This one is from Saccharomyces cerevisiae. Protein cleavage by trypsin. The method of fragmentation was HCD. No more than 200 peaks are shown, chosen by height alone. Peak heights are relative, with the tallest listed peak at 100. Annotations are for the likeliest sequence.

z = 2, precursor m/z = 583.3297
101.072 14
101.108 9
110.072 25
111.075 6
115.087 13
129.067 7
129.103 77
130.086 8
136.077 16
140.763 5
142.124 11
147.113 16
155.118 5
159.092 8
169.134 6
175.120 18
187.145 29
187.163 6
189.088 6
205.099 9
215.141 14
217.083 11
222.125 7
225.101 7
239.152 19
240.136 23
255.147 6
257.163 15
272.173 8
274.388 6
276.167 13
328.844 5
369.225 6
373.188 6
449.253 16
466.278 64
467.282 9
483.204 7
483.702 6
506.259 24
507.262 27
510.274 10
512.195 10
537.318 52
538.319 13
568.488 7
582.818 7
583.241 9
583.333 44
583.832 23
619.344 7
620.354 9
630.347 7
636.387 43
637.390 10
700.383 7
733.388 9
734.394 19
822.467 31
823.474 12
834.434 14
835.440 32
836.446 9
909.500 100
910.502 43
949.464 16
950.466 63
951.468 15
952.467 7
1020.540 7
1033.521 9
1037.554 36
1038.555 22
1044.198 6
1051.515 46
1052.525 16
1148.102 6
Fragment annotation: y1 +R at 175.120; y2 +P at 272.173; y3 +P at 369.225; y4 +P at 466.278; y5 +A at 537.318; y6 +V at 636.387; y7 +W at 822.467; y8 +S at 909.500; y9 +Q at 1037.554; b2 +KQ at 257.163; b6 at 700.383; y2-NH3 at 255.147; y4-NH3 at 449.253; y9-NH3 at 1020.540; y9-H2O 2+ at 510.274; b2-H2O at 239.152; b2-NH3 at 240.136; a1 at 101.108; precursor 2+ at 583.333; internal SWV at 373.188; immonium Q at 101.072; immonium W at 159.092; y4 isotope at 467.282; y5 isotope at 538.319; precursor 2+ isotope at 583.832; y6 isotope at 637.390; y7 isotope at 823.474; y8 isotope at 910.502; y9 isotope at 1038.555
Match: KQSWVAPPPR, confident
Molecular formula: C54H84N16O13
Precursor error: +3.8 ppm
Matched intensity: 49%
Cleavages seen: 9 of 9
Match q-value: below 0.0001
Another precursor seems to contribute: ITDTNITETR (2+, m/z 582.30): b2 at 215.141; y2 at 276.167; y4 at 506.259; y5 at 619.344; y6 at 733.388; y7 at 834.434; y8 at 949.464